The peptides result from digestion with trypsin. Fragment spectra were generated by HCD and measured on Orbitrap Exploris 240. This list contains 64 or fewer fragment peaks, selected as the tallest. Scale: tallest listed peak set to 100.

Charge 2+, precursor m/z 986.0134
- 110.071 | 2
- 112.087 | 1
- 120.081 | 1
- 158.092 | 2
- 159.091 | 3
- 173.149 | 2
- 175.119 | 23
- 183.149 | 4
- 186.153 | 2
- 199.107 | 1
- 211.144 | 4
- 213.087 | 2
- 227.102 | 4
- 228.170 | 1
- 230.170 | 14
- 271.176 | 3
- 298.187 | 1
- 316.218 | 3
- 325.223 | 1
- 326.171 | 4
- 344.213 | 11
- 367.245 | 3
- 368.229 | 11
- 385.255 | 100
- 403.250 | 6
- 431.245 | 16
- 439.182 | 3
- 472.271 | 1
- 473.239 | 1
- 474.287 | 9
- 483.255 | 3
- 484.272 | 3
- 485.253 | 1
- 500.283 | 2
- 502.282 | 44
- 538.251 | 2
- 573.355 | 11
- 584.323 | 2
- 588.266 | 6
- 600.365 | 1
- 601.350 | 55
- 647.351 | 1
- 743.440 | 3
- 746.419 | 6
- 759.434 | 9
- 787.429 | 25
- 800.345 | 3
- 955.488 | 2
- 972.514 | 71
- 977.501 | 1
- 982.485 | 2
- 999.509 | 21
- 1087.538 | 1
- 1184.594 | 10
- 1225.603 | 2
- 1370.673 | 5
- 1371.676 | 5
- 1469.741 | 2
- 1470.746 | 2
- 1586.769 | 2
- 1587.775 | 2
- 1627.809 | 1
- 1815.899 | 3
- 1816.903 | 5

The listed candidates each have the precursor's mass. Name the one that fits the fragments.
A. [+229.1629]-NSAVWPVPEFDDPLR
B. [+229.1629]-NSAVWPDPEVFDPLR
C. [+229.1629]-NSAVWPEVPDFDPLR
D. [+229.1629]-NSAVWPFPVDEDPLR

Candidate B: [+229.1629]-NSAVWPDPEVFDPLR. Ion types: b and y; matched: 14 for A, 19 for B, 15 for C and 14 for D.

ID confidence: 99%
Explained peaks: 175.12 (y1 +R), 385.26 (y3 +PL), 500.28 (y4 +D), 647.35 (y5 +F), 746.42 (y6 +V), 972.51 (y8 +PE), 1087.54 (y9 +D), 1184.59 (y10 +P), 1370.67 (y11 +W), 1469.74 (y12 +V), 1627.81 (y14 +SA), 344.21 (b1 +[+229.1629]-N), 431.25 (b2 +S), 502.28 (b3 +A), 601.35 (b4 +V), 787.43 (b5 +W), 999.51 (b7 +PD), 1225.60 (b9 +PE), 1586.77 (b12 +VFD), 158.09 (y1-17), 271.18 (y2-17), 367.25 (y3-18), 368.23 (y3-17), 483.26 (y4-17), 955.49 (y8-17), 484.27 (b3-18), 485.25 (b3-17), 584.32 (b4-17), 982.49 (b7-17), 316.22 (a1), 403.25 (a2), 474.29 (a3), 573.36 (a4), 759.43 (a5), 977.50 (precursor-17(2+)), 183.15 (int PL-28), 199.11 (int PE-28), 211.14 (int PL), 213.09 (int PD), 227.10 (int PE), 326.17 (int PEV), 439.18 (int PDPE), 473.24 (int PEVF), 538.25 (int PDPEV), 588.27 (int PEVFD), 112.09 (imm R-17), 120.08 (imm F), 159.09 (imm W), 230.17 (cleaved tag), 1371.68 (y11 isotope), 1470.75 (y12 isotope), 1587.78 (b12 isotope)